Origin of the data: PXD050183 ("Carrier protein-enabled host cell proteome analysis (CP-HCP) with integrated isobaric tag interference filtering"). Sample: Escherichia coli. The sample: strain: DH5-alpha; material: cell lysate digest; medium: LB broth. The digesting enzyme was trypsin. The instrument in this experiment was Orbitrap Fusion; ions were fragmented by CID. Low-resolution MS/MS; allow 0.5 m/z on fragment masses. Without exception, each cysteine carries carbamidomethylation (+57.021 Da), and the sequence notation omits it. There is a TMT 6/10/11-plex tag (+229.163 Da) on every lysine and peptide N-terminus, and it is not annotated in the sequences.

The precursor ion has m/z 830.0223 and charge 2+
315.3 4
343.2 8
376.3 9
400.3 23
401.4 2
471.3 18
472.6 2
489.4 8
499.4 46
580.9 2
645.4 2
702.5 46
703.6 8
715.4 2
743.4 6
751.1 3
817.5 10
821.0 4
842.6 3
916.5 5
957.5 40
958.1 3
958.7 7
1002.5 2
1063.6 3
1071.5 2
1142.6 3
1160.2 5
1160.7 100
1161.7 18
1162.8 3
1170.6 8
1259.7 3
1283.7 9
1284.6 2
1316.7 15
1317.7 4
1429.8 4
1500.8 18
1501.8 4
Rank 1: IGVPFVDGGVIK
Confidence in the match: near certain, 99%
Mods: only the fixed ones | Formula: C73[13C]8H133N15[15N]2O19 | Calculated mass: 1658.0173 Da | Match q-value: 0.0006 | Protein match: Large ribosomal subunit protein bL21 (rplU, P0AG49) | Location: 49-60 | Species: Escherichia coli | Neutral mass: 1658.030 Da | Stretches of unproven order: none
Interpreted peaks: a1 at 315.3, b1 at 343.2, y1 at 376.3, b2 at 400.3, b2 M+1 at 401.4, a3 or y2-H2O at 471.3, y2 at 489.4, b3 at 499.4, y9 2+ at 580.9, y4 at 645.4, y5 at 702.5, y5 M+1 at 703.6, a5 at 715.4, b5 at 743.4, y6 at 817.5, parent-H2O 2+ at 821.0, b6 at 842.6, y7 at 916.5, b7 at 957.5, y8 at 1063.6, b9 at 1071.5, y9 at 1160.7, y9 M+1 at 1161.7, b10 at 1170.6, y10 at 1259.7, b11 at 1283.7, b11 M+1 at 1284.6, y11 at 1316.7, y11 M+1 at 1317.7